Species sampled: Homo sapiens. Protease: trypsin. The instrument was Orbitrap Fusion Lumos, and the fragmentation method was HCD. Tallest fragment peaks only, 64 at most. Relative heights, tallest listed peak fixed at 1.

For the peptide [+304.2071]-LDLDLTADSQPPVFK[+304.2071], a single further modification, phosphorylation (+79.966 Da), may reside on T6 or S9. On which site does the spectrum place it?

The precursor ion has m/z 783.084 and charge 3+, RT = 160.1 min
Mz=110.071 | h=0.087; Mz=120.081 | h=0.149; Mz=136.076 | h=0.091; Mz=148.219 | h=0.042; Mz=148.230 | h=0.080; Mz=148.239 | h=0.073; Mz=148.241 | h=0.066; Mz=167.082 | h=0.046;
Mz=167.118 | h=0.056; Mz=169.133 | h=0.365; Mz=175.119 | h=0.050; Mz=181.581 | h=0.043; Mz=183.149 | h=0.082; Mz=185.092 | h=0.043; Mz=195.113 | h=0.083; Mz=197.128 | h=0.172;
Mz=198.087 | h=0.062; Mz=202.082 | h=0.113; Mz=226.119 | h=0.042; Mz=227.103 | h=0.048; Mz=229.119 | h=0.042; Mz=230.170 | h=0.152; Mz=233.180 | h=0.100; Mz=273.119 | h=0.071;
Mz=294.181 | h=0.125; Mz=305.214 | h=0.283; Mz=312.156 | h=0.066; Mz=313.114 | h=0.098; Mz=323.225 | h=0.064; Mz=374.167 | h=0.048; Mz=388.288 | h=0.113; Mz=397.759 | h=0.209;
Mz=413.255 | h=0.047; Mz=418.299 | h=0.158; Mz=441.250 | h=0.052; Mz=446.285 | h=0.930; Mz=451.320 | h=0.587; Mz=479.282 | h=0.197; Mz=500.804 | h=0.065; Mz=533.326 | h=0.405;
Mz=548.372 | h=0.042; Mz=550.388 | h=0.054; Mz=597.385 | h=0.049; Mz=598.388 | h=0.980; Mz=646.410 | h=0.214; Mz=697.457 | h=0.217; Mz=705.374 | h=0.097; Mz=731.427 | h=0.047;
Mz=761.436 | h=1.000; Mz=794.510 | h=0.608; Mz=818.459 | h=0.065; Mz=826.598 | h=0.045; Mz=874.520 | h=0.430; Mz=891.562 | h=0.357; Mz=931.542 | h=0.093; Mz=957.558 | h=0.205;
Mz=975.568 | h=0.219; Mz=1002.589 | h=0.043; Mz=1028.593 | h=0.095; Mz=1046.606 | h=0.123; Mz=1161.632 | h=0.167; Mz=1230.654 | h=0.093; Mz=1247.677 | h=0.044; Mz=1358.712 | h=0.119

The observation of b6 at 975.568, b7 at 1046.606 and b8 at 1161.632 is consistent with S9 and inconsistent with T6. The modification is assigned to S9: [+304.2071]-LDLDLTADS[+79.9663]QPPVFK[+304.2071].

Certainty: 99%
Marked peaks:
ion	m/z
b4	761.436
y2	598.388
y5^2	446.285
y4	794.510
y1	451.320
b5	874.520
b2	533.326
int PV-28	169.133
y5	891.562
cleaved tag	305.214
b6	975.568
y3	697.457
b3	646.410
y4^2	397.759
b6-18	957.558
int PV	197.128
b8	1161.632
b1	418.299
imm F	120.081
int PPV	294.181
b7	1046.606
b10-98	1358.712
b7-18	1028.593
b9-98	1230.654
int PP	195.113
int PP-28	167.118
int PPVF	441.250
y6-17	1002.589
int QP	226.119
int DL	229.119